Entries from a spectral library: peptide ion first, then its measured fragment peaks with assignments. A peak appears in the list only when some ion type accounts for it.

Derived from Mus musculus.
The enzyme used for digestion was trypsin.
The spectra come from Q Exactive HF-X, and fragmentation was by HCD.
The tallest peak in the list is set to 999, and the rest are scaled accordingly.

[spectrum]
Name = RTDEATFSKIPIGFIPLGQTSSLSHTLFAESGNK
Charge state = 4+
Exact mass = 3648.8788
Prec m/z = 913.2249
        mz  INTENSITY      label
  1973.999        315        y19
  1956.951         39    y19-NH3
  1763.871         65        y17
  1676.903         31        b15
  1578.759         73        y15
  1477.727         75        y14
  1390.683         49        y13
  1303.655         45        y12
  1251.161        558     y24 2+
  1149.592        503        b10
  1146.095        184     y22 2+
  1036.507        491         b9
   987.501        999     y19 2+
   908.412        461         b8
   838.954        189     b15 2+
   834.440        132     y24 3+
   821.378        296         b7
   782.406         94     b14 2+
   752.350        139         y7
   680.367         72     b12 2+
   674.309        111         b6
   623.826         95     b11 2+
   605.288        130         y6
   575.299        509     b10 2+
   566.294        303 b10-H2O 2+
   528.321        261 int. PIGFI
   415.234        319  int. PIGF
   405.210        122         y4
   396.223         46  int. PLGQ
   373.183         60         b3
   318.181         72         y3
   268.166        117   int. PIG
   261.158         45         y2
How sure: 99%

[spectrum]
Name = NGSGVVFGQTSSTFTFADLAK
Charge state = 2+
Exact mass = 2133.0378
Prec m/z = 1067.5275
        mz  INTENSITY      label
  1719.857        377        y16
  1620.794        999        y15
  1473.722        890        y14
  1399.677        116    y13-NH3
  1288.644        500        y12
  1187.593        405        y11
  1100.560        233        y10
  1013.534        174         y9
   912.481        188         y8
   765.414        317         y7
   664.369        260         y6
   644.309        142     b7-NH3
   514.262        231         b6
   497.236        396     b6-NH3
   496.249        182     b6-H2O
   446.261        198         y4
   415.193        515         b5
   398.167        907     b5-NH3
   387.199        418         a5
   316.125        362         b4
   301.151        209  int. GSGV
   299.096        140     b4-NH3
   298.114        364     b4-H2O
   172.071        132         b2
   147.113        170         y1
How sure: 99%